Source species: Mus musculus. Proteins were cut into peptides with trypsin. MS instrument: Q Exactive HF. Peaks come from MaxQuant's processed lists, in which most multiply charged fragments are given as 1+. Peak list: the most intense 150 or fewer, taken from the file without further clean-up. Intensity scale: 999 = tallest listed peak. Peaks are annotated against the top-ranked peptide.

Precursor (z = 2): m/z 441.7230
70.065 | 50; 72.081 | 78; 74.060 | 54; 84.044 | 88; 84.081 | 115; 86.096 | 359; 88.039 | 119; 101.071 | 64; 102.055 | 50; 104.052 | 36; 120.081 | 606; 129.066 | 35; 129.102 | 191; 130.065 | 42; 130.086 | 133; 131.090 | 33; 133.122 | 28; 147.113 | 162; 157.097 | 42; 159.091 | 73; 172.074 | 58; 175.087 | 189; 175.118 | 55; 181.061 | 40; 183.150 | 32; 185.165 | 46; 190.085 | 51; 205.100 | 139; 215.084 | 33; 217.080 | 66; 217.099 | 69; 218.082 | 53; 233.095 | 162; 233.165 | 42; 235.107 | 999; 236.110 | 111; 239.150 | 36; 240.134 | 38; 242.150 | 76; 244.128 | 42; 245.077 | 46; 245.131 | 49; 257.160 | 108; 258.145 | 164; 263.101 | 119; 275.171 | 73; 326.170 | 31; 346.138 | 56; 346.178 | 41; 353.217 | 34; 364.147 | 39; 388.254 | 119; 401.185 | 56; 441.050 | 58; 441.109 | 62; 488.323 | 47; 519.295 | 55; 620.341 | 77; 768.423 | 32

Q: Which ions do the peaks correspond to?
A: 147.113 [y1] | 275.171 [y2] | 388.254 [y3] | 519.295 [y4] | 620.341 [y5] | 263.101 [b2] | 364.147 [b3] | 129.102 [y1-H2O] | 130.086 [y1-NH3] | 257.160 [y2-H2O] | 258.145 [y2-NH3] | 346.138 [b3-H2O] | 88.039 [a1] | 235.107 [a2] | 205.100 [internal TM-CO] | 215.084 [internal TM-H2O] | 233.095 [internal TM] | 242.150 [internal LQ] | 245.131 [internal ML] | 346.178 [internal TML] | 74.060 [imm T] | 84.044 [imm Q-NH3] | 84.081 [imm K-NH3] | 86.096 [imm L/I] | 101.071 [imm Q] | 104.052 [imm M] | 120.081 [imm F] | 131.090 [y1-NH3 isotope] | 236.110 [a2 isotope]

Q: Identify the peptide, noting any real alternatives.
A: DFTMLQK (fairly confident, 95%)

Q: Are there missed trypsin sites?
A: The peptide contains none.

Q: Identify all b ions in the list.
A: b2 and b3.

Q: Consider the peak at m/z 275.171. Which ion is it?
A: The ion observed at m/z 275.171 is y2. It represents the last 2 residues (QK), charge 1+.